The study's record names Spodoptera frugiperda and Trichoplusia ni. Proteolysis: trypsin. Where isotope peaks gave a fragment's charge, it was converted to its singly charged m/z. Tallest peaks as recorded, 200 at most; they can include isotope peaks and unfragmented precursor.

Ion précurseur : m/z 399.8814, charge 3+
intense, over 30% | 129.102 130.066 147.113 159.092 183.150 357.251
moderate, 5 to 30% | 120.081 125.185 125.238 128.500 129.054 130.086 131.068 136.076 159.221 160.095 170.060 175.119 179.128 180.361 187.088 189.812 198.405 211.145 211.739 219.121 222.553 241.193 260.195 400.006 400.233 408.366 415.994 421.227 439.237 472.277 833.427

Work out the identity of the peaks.
147.113 is y1 +K | 260.195 is y2 +I | 357.251 is y3 +P | 179.128 is y3++ | 472.277 is y4 +D | 439.237 is b3 +KYF | 129.102 is y1-H2O | 130.086 is y1-NH3 | 421.227 is b3-H2O | 183.150 is int. PI-CO | 211.145 is int. PI | 120.081 is imm F | 136.076 is imm Y | 159.092 is imm W | 160.095 is imm W 13C

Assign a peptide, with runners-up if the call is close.
KYFTWDPIK 99%

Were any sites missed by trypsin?
1 altogether: after K1.

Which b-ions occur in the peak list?
b3.